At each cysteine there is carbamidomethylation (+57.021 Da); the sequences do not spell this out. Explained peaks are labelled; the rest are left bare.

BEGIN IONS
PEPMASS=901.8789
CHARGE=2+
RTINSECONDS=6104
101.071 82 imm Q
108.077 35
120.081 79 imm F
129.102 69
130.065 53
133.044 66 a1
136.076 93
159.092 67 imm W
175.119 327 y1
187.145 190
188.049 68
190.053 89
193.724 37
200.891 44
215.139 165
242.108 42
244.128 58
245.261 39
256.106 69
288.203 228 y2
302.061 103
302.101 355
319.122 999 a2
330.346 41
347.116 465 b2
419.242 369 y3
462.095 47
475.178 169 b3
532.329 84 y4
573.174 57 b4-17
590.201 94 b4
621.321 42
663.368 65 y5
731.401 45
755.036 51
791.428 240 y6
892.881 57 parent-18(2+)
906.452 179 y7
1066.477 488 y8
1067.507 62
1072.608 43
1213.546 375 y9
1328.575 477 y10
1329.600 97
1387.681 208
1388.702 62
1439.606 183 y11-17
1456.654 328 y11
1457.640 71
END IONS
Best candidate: CWQDFCDQMLMIR (99%)
Mods: only the fixed ones; Chemical formula: C76H115N21O22S4; Calculated mass: 1801.7408 Da; Share of listed intensity explained: 71%; Bond coverage: 11 of 12; Neutral mass: 1801.743 Da; Order not fixed by the main ion series: C1-W2

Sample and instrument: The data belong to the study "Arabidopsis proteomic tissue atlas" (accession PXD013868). Species: Arabidopsis thaliana. Experimental condition: strain: Columbia-0; genotype: wild type. Digest: trypsin. The instrument was Q Exactive HF, and the fragmentation method was HCD.